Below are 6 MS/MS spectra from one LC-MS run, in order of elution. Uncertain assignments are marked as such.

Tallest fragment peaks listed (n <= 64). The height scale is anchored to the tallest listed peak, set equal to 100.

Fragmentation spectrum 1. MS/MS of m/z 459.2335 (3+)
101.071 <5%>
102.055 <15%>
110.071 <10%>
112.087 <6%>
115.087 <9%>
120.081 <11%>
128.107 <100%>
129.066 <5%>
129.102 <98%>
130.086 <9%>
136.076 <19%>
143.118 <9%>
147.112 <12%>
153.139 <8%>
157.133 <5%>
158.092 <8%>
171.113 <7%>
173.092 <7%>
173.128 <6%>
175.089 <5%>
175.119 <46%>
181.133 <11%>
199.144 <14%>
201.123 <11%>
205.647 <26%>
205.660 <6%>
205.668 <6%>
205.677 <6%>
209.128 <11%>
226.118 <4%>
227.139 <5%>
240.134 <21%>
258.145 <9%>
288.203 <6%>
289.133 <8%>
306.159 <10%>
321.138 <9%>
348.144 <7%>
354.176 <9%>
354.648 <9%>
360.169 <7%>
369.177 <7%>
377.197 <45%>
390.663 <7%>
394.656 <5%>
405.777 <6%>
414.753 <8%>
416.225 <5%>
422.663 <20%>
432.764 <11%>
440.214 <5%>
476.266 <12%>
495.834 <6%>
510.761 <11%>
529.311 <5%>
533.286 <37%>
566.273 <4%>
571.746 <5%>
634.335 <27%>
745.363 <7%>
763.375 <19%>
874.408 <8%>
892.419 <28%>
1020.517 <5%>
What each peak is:
* 175.119 = y1
* 306.159 = y2
* 377.197 = y3
* 476.266 = y4
* 533.286 = y5
* 634.335 = y6
* 763.375 = y7
* 892.419 = y8
* 1020.517 = y9
* 510.761 = y9^2
* 227.139 = b2
* 158.092 = y1-NH3
* 289.133 = y2-NH3
* 360.169 = y3-NH3
* 745.363 = y7-H2O
* 874.408 = y8-H2O
* 566.273 = y10-H2O^2
* 209.128 = b2-H2O
* 128.107 = a1
* 199.144 = a2
* 143.118 = int VA-CO
* 171.113 = int VA
* 240.134 = int EK-H2O
* 258.145 = int EK
* 102.055 = imm(E)
* 112.087 = imm(R-NH3)
Peptide call: (+42.01)-LAEKEETGVAMR
P(correct): 90%
Other contenders: none found
Backbone bonds with an ion: 10 of 11

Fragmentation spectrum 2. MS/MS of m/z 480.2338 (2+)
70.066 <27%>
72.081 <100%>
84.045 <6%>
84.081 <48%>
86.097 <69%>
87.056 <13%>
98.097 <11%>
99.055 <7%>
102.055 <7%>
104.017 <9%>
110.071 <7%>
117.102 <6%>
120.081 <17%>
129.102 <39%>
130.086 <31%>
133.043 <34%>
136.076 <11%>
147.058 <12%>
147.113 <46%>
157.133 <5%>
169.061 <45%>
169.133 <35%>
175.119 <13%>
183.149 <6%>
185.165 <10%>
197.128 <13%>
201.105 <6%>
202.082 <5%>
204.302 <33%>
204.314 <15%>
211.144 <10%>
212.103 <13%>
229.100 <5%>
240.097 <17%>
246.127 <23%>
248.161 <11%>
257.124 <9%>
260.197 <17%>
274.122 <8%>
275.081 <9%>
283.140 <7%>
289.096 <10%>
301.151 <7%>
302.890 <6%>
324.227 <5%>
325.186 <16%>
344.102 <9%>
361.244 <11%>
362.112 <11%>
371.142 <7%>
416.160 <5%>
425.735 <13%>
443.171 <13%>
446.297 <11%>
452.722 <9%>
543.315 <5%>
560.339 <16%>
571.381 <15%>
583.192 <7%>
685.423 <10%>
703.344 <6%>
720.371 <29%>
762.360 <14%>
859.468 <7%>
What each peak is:
* 147.113 = y1
* 260.197 = y2
* 446.297 = y4
* 560.339 = y5
* 720.371 = y6
* 169.061 = b2
* 240.097 = b3
* 129.102 = y1-H2O
* 130.086 = y1-NH3
* 543.315 = y5-NH3
* 703.344 = y6-NH3
* 583.192 = b6-H2O
* 212.103 = a3
* 283.140 = int NSV-H2O
* 301.151 = int NSV
* 344.102 = int C(+57.02)NS-H2O
* 362.112 = int C(+57.02)NS
* 72.081 = imm(V)
* 84.081 = imm(K-NH3)
* 86.097 = imm(L/I)
* 87.056 = imm(N)
* 133.043 = imm(C(cam))
Peptide call: AN(-17.03)AC(+57.02)NSVIK
P(correct): 75%
Other contenders: none found

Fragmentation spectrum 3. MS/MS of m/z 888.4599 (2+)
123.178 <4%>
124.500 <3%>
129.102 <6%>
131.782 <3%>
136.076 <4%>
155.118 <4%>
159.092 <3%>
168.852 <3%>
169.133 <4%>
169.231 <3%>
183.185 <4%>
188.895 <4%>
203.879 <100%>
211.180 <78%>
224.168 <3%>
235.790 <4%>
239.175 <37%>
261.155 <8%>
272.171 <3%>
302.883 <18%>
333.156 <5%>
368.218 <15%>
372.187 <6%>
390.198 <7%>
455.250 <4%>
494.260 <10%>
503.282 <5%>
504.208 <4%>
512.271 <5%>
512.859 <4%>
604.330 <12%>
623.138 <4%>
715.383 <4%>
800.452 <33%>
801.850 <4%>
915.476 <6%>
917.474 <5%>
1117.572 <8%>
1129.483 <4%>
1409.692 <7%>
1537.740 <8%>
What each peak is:
* 261.155 = y2
* 390.198 = y3
* 503.282 = y4
* 604.330 = y5
* 800.452 = y7
* 915.476 = y8
* 1117.572 = y10
* 1537.740 = y14
* 239.175 = b2
* 368.218 = b3
* 455.250 = b4
* 512.271 = b5
* 129.102 = y1-H2O
* 372.187 = y3-H2O
* 494.260 = b5-H2O
* 211.180 = a2
Peptide call: (+26.02)-LVESGFTTDPVTIENK
P(correct): 90%
Other contenders: none found
Backbone bonds with an ion: 11 of 15

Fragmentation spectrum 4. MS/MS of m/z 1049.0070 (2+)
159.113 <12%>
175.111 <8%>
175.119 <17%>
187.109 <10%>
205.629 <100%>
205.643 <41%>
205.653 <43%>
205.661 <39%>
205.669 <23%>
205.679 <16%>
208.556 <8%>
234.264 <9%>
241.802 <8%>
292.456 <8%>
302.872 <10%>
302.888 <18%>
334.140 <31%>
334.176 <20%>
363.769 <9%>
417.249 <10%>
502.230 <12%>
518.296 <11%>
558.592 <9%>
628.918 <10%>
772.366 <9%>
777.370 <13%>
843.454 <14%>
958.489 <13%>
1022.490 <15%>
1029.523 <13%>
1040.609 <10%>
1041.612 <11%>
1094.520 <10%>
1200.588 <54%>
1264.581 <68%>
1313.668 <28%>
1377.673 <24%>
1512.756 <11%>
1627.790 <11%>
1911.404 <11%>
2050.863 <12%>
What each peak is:
* 175.119 = y1
* 417.249 = y3
* 518.296 = y4
* 1022.490 = y8
* 1264.581 = y11
* 1377.673 = y12
* 187.109 = b2
* 334.176 = b3
* 958.489 = y8-CH4SO
* 1029.523 = y9-CH4SO
* 1200.588 = y11-CH4SO
* 1313.668 = y12-CH4SO
* 1627.790 = y15-CH4SO
* 502.230 = b5-H2O
* 159.113 = a2
* 334.140 = int FAD
Peptide call: SVFADAQLGNADIEM(+15.99)TLER as its M+1 isotope
P(correct): 90%
Other contenders: none found
Backbone bonds with an ion: 8 of 18

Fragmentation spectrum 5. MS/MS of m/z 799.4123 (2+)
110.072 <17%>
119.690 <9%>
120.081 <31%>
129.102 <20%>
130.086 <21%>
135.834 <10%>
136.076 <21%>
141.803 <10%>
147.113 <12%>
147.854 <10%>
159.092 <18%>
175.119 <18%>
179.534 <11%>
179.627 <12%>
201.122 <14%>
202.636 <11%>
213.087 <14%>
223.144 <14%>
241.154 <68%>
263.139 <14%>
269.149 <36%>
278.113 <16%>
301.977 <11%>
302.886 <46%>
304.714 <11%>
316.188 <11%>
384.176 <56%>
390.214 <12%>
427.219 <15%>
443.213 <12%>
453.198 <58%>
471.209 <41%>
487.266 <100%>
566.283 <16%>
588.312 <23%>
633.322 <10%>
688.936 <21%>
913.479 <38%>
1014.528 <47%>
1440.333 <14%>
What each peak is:
* 147.113 = y1
* 390.214 = y3
* 487.266 = y4
* 588.312 = y5
* 913.479 = y8
* 1014.528 = y9
* 269.149 = b2
* 384.176 = b3
* 471.209 = b4
* 129.102 = y1-H2O
* 130.086 = y1-NH3
* 453.198 = b4-H2O
* 566.283 = b5-H2O
* 241.154 = a2
* 443.213 = a4
* 201.122 = int SI
* 213.087 = int PD
* 427.219 = int ITPD
* 159.092 = imm(W)
Peptide call: (+26.02)-ELDSITPDITPGWK
P(correct): 90%
Other contenders: none found
Backbone bonds with an ion: 9 of 13

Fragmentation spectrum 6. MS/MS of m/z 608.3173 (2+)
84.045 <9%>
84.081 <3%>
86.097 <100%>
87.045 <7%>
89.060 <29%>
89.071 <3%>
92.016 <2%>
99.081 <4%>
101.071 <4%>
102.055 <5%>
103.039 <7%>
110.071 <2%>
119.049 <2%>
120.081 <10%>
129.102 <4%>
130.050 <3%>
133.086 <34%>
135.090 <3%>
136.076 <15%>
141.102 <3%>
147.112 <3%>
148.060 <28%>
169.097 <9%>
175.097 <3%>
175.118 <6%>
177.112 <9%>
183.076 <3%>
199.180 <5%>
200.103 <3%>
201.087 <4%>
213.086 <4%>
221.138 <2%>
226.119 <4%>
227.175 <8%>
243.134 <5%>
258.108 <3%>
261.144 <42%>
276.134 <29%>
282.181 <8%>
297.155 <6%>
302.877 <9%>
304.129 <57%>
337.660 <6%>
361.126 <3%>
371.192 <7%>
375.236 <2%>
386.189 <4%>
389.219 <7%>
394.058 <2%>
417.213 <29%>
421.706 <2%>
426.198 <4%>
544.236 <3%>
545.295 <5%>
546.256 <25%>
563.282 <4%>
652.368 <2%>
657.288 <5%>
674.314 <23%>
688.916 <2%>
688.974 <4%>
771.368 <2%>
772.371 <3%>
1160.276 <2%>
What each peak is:
* 148.060 = y1
* 261.144 = y2
* 304.129 = b2
* 417.213 = b3
* 546.256 = b4
* 674.314 = b5
* 771.368 = b6
* 130.050 = y1-H2O
* 243.134 = y2-H2O
* 652.368 = y6-H2O
* 657.288 = b5-NH3
* 276.134 = a2
* 389.219 = a3
* 141.102 = int PA-CO
* 169.097 = int PA
* 199.180 = int IL-CO
* 226.119 = int QP
* 227.175 = int IL
* 258.108 = int EQ
* 282.181 = int PAI
* 297.155 = int QPA
* 371.192 = int LEQ
* 426.198 = int EQPA
* 84.045 = imm(E-H2O)
* 86.097 = imm(L/I)
* 101.071 = imm(Q)
* 102.055 = imm(E)
* 136.076 = imm(Y)
Peptide call: (+26.02)-NYLEQPAILE
P(correct): 85%
Other contenders: none found
Backbone bonds with an ion: 7 of 9

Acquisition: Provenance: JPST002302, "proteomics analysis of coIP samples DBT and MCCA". The sample derives from Mus musculus. The sample: treatment: IgG control pull-down. The proteins had been digested by trypsin. Fragmentation by HCD; spectra measured on Q Exactive.